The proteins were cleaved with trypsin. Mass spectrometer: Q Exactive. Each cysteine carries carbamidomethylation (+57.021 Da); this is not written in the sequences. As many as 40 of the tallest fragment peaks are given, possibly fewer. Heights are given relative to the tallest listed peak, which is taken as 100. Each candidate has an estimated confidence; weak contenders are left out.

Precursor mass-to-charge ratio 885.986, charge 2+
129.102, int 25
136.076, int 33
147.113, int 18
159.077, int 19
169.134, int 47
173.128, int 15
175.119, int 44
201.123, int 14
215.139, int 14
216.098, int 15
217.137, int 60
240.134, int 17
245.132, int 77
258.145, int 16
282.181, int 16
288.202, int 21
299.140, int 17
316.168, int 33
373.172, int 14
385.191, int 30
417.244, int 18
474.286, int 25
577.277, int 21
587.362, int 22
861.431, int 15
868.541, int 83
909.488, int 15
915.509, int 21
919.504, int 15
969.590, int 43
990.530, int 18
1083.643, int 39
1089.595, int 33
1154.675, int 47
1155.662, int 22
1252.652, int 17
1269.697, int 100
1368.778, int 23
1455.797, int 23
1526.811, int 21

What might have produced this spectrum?
* LMASVDANTPALLWLR (very strong)

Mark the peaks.
  159.08 internal AS
  175.12 y1
  216.10 internal NT
  217.14 a2
  240.13 internal ASV-H2O
  245.13 b2
  258.15 internal ASV
  282.18 internal PAL
  288.20 y2
  316.17 b3
  373.17 internal ASVD
  385.19 b4-H2O
  474.29 y3
  587.36 y4
  868.54 y7
  969.59 y8
  1083.64 y9
  1154.68 y10
  1252.65 y11-NH3
  1269.70 y11
  1368.78 y12
  1455.80 y13
  1526.81 y14

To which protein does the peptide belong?
Lipoprotein (MXAN_1162, Q1DD51), residues 401 to 416.

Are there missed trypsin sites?
None were missed.